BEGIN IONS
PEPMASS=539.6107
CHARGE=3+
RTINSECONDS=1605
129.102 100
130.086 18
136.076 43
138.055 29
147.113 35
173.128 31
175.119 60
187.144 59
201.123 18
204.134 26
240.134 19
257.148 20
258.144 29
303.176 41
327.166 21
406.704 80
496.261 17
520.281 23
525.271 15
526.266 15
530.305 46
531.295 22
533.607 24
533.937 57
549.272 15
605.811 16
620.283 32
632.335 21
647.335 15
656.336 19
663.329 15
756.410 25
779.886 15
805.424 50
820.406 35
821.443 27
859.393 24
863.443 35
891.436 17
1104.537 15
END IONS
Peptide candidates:
* REARPSDGEVLTMR, good, 90%
Formula: C65H113N23O23S
Theoretical neutral mass: 1615.8100 Da
Backbone bonds with an ion: 6 of 13
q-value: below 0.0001
Order not fixed by the main ion series: R1-R4, P5-D7, G8-V10
Peak assignments: 175.119 is y1 | 805.424 is y7 | 1104.537 is y10 | 257.148 is b4^2 | 406.704 is b7^2 | 549.272 is b10^2 | 605.811 is b11^2 | 656.336 is b12^2 | 496.261 is b4-NH3 | 647.335 is b12-H2O^2 | 533.607 is parent-H2O^3 | 533.937 is parent-NH3^3

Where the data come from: Origin (species): Maribacter sp. MAR_2009_72. Experimental condition: strain: MAR_2009_72 (DSM 29384); material: cells; medium: HaHa_100V with 0.3 g/L casamino acids; treatment: galactose; dose: 2 g/L; time: harvest at OD600 0.25. enzyme=trypsin. The instrument was Q Exactive HF, and the fragmentation method was HCD.